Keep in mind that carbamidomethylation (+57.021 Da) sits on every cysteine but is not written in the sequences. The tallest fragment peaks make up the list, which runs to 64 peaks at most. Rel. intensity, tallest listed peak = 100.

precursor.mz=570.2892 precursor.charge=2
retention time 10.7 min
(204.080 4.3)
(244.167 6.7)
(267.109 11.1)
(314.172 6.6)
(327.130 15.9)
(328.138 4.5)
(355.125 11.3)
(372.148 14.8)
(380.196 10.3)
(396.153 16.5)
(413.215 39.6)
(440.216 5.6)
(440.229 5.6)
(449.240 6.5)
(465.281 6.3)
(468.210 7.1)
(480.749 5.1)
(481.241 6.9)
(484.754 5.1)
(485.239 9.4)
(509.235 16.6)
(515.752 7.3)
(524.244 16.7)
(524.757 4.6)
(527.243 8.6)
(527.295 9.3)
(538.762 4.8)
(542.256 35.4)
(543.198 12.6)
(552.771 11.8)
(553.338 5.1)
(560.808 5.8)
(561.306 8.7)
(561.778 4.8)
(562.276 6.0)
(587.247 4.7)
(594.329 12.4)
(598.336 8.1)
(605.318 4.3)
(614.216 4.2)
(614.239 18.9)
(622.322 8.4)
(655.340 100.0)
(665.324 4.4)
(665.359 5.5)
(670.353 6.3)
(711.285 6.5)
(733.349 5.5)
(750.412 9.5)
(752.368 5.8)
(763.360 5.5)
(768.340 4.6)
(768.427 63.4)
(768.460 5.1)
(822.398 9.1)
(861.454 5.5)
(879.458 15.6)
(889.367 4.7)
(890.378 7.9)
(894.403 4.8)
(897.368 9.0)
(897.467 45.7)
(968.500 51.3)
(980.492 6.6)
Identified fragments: 267.11 -> int EH, 314.17 -> int AEI, 355.13 -> b4-17, 372.15 -> b4, 396.15 -> int EHE, 413.22 -> y3, 440.23 -> y7-18(2+), 449.24 -> y7(2+), 468.21 -> b5-17, 484.75 -> y8(2+), 485.24 -> b5, 509.24 -> int LEHE, 524.24 -> y4-18, 542.26 -> y4, 561.78 -> p-17(2+), 562.28 -> p-17(2+)+i, 655.34 -> y5, 750.41 -> y6-18, 768.43 -> y6, 879.46 -> y7-18, 897.47 -> y7, 968.50 -> y8
Call: GNAEILEHEK (0.99)
Mass error: +1.7 ppm; Order taken from the database: G1-N2, H8-K10
Probably mixed in: CSTGHAPWPK/2 at m/z 570.77, with 244.17 -> y2, 527.30 -> y4, 543.20 -> b5, 598.34 -> y5, 614.24 -> b6, 711.29 -> b7, 897.37 -> b8, 980.49 -> y9

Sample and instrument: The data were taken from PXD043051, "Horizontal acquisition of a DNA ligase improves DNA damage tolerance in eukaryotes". Organism: Adineta vaga. Experimental condition: material: whole animal soluble protein extract. Cleavage enzyme: trypsin. MS/MS acquired on timsTOF Pro.